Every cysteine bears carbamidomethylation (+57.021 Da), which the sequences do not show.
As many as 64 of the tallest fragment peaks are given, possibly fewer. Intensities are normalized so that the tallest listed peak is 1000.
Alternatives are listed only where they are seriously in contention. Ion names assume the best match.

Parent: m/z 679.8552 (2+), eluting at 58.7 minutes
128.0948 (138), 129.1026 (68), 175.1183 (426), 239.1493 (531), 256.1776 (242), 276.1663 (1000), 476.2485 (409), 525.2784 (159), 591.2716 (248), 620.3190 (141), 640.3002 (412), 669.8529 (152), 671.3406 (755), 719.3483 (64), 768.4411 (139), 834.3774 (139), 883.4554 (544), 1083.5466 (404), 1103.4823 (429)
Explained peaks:
  276.1663 y2
  671.3406 p-NH3++
  883.4554 b8
  239.1493 b2-NH3
  175.1183 y1
  476.2485 y4
  1083.5466 b10
  591.2716 y5
  256.1776 b2
  768.4411 b7
ID: RVLNAVDDAETR (fairly confident)
Calculated mass: 1357.6950 Da | Mass error: +0.6 ppm | Intensity explained: 73% | Bonds covered: 5 of 11 | From protein: Sigma factor AlgU negative regulatory protein (mucA, Q88MZ0) | Location: 25-36 | Neutral mass: 1357.696 Da | Stretches of unproven order: R1-V2, L3-D7, A9-E10
Probable co-eluting peptide: VRPGDDLEAACR, charge 2, m/z 679.83; its peaks: b5 525.2784, y6 719.3483, y7 834.3774, y10 1103.4823

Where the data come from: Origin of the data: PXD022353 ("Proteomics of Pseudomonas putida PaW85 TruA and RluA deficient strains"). The sample derives from Pseudomonas putida KT2440. Conditions of this sample: strain: PaW85 (KT2440 isogenic); material: whole cells; genotype: wild type; medium: M9 glucose + casamino acids; time: mid-log phase. Proteins were proteolysed with trypsin. Instrument | LTQ Orbitrap XL.